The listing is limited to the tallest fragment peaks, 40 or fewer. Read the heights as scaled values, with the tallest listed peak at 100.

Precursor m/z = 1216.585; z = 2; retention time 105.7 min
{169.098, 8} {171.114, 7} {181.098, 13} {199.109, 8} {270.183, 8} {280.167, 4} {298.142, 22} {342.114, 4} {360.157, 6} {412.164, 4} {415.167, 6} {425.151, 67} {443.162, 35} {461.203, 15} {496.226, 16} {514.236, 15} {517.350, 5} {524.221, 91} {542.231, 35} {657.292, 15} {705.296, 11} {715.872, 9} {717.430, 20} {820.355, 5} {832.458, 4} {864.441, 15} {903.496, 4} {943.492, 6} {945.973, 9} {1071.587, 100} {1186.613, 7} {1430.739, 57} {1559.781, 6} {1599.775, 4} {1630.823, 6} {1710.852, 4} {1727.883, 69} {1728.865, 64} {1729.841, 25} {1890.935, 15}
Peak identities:
- y4, 517.350
- y6 +AE, 717.430
- y7 +D, 832.458
- y8 +A, 903.496
- y10 +PA, 1071.587
- y11 +D, 1186.613
- y13 +PF, 1430.739
- y13^2+, 715.872
- y14 +E, 1559.781
- y15 +A, 1630.823
- y16 +P, 1727.883
- y16^2+, 864.441
- y17 +Y, 1890.935
- y17^2+, 945.973
- b3 +C(+39.99)TP, 342.114
- b4 +T, 443.162
- b5 +V, 542.231
- b6 +Y, 705.296
- y16-NH3, 1710.852
- b4-H2O, 425.151
- b5-H2O, 524.221
- a4, 415.167
- a5, 514.236
- internal PA, 169.098
- internal TP-CO, 171.114
- internal TP-H2O, 181.098
- internal TP, 199.109
- internal PAE, 298.142
- internal PFD, 360.157
- internal YPAE, 461.203
- internal PAEPFD, 657.292
Assignment: C(+39.99)TPTVYPAEPFDPAADAETLRK - 70%

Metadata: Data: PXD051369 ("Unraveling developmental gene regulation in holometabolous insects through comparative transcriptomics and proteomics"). Species sampled: Bombyx mori. Experimental condition: material: whole animal; time: egg, freshly laid (white); stage: egg. Digestion protease: trypsin. Instrument: Orbitrap Exploris 480 (fragmentation by HCD).